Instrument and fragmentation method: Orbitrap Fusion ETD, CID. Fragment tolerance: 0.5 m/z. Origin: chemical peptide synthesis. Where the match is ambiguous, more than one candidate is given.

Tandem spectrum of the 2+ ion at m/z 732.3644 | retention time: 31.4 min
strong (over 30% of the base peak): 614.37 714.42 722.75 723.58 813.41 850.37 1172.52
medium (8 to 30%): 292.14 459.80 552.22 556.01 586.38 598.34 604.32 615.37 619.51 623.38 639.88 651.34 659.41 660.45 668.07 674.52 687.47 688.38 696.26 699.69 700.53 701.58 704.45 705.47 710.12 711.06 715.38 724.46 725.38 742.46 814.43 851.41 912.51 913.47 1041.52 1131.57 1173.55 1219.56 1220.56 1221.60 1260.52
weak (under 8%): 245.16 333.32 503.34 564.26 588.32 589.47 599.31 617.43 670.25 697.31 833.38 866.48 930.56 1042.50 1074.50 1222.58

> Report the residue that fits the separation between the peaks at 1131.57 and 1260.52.
With a residue mass of 129.04, glutamate (E) matches the gap of 128.95.

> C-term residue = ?
K = lysine.

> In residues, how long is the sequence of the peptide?
Residue count: 13.

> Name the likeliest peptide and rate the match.
YQMEVAQPALEGK
Confidence in the match: 0.99
Other contenders: none in contention

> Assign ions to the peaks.
292.14	b2
333.32	y3
552.22	b4
614.37	y6
615.37	y6 iso1
623.38	a5
651.34	b5
723.58	precursor-H2O(2+)
725.38	y7-NH3
742.46	y7
813.41	y8
814.43	y8 iso1
833.38	b7-NH3
850.37	b7
851.41	b7 iso1
912.51	y9
913.47	y9 iso1
1041.52	y10
1042.50	y10 iso1
1131.57	b10
1172.52	y11
1173.55	y11 iso1
1260.52	b11

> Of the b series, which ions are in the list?
b2, b4, b5, b7, b10 and b11.